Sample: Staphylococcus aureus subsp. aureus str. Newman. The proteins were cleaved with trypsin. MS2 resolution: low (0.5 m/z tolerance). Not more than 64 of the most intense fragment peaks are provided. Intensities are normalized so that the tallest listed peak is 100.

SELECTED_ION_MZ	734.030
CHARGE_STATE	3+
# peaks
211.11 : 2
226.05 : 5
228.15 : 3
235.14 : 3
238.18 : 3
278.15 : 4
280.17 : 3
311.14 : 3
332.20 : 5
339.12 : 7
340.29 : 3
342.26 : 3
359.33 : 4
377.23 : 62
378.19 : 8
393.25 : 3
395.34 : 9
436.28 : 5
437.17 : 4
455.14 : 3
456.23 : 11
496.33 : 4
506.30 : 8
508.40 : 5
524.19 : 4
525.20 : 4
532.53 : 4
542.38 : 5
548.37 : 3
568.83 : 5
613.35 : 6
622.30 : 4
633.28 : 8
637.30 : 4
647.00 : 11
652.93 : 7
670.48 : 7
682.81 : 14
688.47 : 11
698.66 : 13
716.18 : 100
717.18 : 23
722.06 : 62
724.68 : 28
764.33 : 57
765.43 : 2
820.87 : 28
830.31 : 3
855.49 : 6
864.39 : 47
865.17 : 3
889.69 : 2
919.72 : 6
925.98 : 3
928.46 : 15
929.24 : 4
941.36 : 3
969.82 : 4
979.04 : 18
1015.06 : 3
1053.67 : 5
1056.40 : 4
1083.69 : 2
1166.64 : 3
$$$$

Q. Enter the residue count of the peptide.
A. Peptide length = 18 residues.

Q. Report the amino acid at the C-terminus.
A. Arginine (R)

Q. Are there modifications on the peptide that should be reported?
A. Affirmative: a heavy SILAC label on R17 and a heavy SILAC label on R18.

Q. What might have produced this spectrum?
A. ENTQSLYVEAQTEEQVR[Label:13C(6)15N(4)]R[Label:13C(6)15N(4)]
Chance of being right: 99%

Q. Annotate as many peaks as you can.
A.
633.28 → y10++
764.33 → y12++
820.87 → y13++
864.39 → y14++
928.46 → y15++
979.04 → y16++
456.23 → b4-NH3
682.81 → y11++ or b12++